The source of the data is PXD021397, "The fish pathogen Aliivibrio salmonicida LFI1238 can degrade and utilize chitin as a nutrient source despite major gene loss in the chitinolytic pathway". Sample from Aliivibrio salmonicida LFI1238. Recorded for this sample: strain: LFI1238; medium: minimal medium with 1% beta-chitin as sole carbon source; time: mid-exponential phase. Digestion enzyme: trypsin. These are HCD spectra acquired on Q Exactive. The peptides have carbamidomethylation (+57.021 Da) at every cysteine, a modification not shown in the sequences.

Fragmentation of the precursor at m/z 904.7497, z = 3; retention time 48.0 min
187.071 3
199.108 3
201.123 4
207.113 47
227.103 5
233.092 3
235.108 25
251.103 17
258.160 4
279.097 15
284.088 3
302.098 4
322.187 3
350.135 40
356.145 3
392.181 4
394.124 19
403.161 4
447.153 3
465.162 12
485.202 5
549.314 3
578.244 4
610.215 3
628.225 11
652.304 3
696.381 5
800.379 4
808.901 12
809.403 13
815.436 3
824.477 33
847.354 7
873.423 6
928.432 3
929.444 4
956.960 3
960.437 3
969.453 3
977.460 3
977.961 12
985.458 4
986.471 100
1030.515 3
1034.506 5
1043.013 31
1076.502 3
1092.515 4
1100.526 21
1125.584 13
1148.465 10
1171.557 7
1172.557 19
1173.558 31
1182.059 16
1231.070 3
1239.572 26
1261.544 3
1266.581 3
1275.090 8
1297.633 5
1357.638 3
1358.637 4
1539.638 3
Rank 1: YADYDIPEEYRGDWDKFNLFR [secure]
Precursor error: -0.7 ppm
Explained intensity: 77%
Bond coverage: 14 of 20
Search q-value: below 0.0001
Protein match: Na(+)-translocating NADH-quinone reductase subunit F (nqrF, B6EIC8)
Order taken from the database: P7-E8, Y10-R11, G12-D13, W14-D15, N18-L19, F20-R21
Assignments: y2 = 322.19; y4 = 549.31; y5 = 696.38; y6 = 824.48; y8 = 1125.58; y10 = 1297.63; y12^2 = 808.90; y13^2 = 873.42; y15^2 = 986.47; y16^2 = 1043.01; y17^2 = 1100.53; y18^2 = 1182.06; y19^2 = 1239.57; y20^2 = 1275.09; b2 = 235.11; b3 = 350.14; b5 = 628.23; y15-H2O^2 = 977.46; y15-NH3^2 = 977.96; y16-NH3^2 = 1034.51; y20-NH3^2 = 1266.58; b5-H2O = 610.22; a2 = 207.11; internal AD = 187.07; internal PE-CO = 199.11; internal PE = 227.10; internal DY-CO = 251.10; internal DY = 279.10; internal PEE = 356.15; internal YDI = 392.18; internal DYD = 394.12; internal ADYD = 465.16; y12^2 M+1 = 809.40